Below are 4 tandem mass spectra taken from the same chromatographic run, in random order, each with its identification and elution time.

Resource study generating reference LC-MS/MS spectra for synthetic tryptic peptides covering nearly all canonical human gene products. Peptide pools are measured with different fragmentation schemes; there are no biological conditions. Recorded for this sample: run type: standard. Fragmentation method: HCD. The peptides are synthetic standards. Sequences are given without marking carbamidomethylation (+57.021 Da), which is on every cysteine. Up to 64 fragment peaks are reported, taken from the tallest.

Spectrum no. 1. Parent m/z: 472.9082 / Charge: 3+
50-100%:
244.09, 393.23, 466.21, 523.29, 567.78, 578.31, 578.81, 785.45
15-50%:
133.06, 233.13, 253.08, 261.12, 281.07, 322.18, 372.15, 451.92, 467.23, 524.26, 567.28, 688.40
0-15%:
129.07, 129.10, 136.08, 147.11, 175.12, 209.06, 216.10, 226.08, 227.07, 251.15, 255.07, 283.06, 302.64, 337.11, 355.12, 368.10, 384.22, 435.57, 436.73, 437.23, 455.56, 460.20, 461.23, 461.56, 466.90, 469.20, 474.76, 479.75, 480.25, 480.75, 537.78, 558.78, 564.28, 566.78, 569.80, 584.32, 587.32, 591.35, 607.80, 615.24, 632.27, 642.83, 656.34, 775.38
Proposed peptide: DQQPYPPSQKTK
Probability: 0.99
Not ruled out: -
Ions assigned:
- 393.23: y7^2
- 578.81: y10-NH3^2
- 523.29: y9^2
- 785.45: y7
- 244.09: b2
- 578.31: y10-H2O^2
- 688.40: y6
- 467.23: p-NH3^3
- 261.12: internal PY
- 233.13: internal PY-CO
- 372.15: b3
- 136.08: imm(Y)
- 227.07: b2-NH3
- 587.32: y10^2
- 355.12: b3-NH3
- 632.27: b5
- 474.76: y8^2
- 384.22: y7-H2O^2
- 469.20: b4
- 129.10: y1-H2O
- 226.08: b2-H2O
- 591.35: y5
- 216.10: a2
- 615.24: b5-NH3
- 466.90: p-H2O^3
- 147.11: y1
- 642.83: y11-NH3^2
tR = 13.9 min

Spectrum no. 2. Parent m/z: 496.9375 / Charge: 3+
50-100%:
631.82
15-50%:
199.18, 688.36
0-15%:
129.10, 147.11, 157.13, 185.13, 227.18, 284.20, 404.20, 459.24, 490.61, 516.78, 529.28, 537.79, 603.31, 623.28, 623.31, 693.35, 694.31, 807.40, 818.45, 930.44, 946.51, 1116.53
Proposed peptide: LLGMQQESRLWK
Probability: 0.99
Not ruled out: -
Ions assigned:
- 631.82: y10^2
- 688.36: y11^2
- 199.18: a2
- 227.18: b2
- 603.31: y9^2
- 537.79: y8^2
- 459.24: y11^3
- 529.28: y8-NH3^2
- 147.11: y1
- 129.10: y1-H2O
- 623.31: y10-NH3^2
- 946.51: y7
- 284.20: b3
- 818.45: y6
tR = 36.4 min

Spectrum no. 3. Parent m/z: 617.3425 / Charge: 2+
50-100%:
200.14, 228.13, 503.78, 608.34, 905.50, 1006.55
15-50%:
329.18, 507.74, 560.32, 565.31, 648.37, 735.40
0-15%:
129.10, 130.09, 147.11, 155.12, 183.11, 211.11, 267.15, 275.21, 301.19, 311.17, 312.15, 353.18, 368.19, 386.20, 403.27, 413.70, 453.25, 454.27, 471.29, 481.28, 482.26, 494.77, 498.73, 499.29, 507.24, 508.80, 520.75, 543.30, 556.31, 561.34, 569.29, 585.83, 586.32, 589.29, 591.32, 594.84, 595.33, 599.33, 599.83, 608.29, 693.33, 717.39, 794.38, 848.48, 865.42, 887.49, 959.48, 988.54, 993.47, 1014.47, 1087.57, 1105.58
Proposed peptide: NLTGLSSGTQKK
Probability: 0.99
Not ruled out: -
Ions assigned:
- 1006.55: y10
- 503.78: y10^2
- 608.34: p-H2O^2
- 200.14: a2
- 905.50: y9
- 228.13: b2
- 735.40: y7
- 329.18: b3
- 560.32: y11^2
- 648.37: y6
- 848.48: y8
- 494.77: y10-H2O^2
- 499.29: b5
- 147.11: y1
- 368.19: b4-H2O
- 386.20: b4
- 471.29: a5
- 561.34: y5
- 453.25: y9^2
- 586.32: b6
- 129.10: y1-H2O
- 275.21: y2
- 482.26: b5-NH3
- 1087.57: b11
- 988.54: y10-H2O
- 311.17: b3-H2O
- 569.29: b6-NH3
- 403.27: y3
- 959.48: b10
- 717.39: y7-H2O
- 481.28: b5-H2O
- 211.11: b2-NH3
- 312.15: b3-NH3
- 887.49: y9-H2O
- 301.19: a3
- 130.09: y1-NH3
tR = 17.5 min

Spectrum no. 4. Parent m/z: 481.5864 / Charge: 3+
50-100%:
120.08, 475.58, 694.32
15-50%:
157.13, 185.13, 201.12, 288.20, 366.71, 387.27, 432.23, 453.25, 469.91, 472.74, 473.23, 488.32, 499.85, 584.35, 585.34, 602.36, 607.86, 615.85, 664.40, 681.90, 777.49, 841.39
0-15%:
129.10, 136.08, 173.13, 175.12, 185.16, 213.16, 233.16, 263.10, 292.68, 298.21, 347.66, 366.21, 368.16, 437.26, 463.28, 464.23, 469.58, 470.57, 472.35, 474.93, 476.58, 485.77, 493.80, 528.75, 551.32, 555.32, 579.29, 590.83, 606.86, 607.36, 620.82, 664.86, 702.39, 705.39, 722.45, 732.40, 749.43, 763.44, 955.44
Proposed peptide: KTAMFDFNTVLR
Probability: 0.99
Not ruled out: -
Ions assigned:
- 475.58: p-H2O^3
- 694.32: b6
- 120.08: imm(F)
- 488.32: y4
- 602.36: y5
- 387.27: y3
- 288.20: y2
- 841.39: b7
- 201.12: internal TV
- 432.23: b4
- 585.34: y5-NH3
- 584.35: y5-H2O
- 366.71: y6-NH3^2
- 579.29: b5
- 173.13: internal TV-CO
- 263.10: internal FD
- 366.21: y6-H2O^2
- 292.68: y5-H2O^2
- 528.75: b9^2
- 749.43: y6
- 185.16: internal VL-CO
- 732.40: y6-NH3
- 213.16: internal VL
- 347.66: b6^2
- 175.12: y1
tR = 43.4 min